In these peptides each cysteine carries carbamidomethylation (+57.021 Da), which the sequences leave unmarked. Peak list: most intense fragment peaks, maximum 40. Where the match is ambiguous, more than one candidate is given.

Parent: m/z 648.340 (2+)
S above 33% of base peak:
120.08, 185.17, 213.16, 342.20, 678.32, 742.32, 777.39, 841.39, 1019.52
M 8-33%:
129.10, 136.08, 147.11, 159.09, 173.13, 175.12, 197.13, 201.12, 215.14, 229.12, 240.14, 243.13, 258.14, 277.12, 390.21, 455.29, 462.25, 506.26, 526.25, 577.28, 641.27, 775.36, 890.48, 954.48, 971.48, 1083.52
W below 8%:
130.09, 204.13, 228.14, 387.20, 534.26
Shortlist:
* LVELVTDGFM(+15.99)R [99%]
Mods: oxidation on M10; Molecular formula: C57H94N14O18S; Explained intensity: 80%; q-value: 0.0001; Precursor neutral mass: 1294.665 Da
Explained peaks: {"185.17": "a2", "213.16": "b2", "342.20": "b3", "120.08": "Imm-F", "742.32": "y6", "678.32": "y6-CH4SO", "1019.52": "y9-CH4SO", "777.39": "y7-CH4SO", "841.39": "y7", "526.25": "y4", "890.48": "y8-CH4SO", "462.25": "y4-CH4SO", "1083.52": "y9", "243.13": "int(EL)", "954.48": "y8", "175.12": "y1", "215.14": "int(EL-CO)", "201.12": "int(VT)", "229.12": "int(VE)", "455.29": "b4", "577.28": "y5-CH4SO", "641.27": "y5", "173.13": "int(VT-CO)"}

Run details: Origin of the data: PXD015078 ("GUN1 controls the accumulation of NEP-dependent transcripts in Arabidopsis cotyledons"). The sample was obtained from Arabidopsis thaliana. Sample conditions: strain: Col-0; genotype: wild type; material: seedlings (cotyledons); treatment: lincomycin; time: 6 days after sowing; extract: soluble protein fraction. Digestion enzyme: trypsin. The instrument was Q Exactive.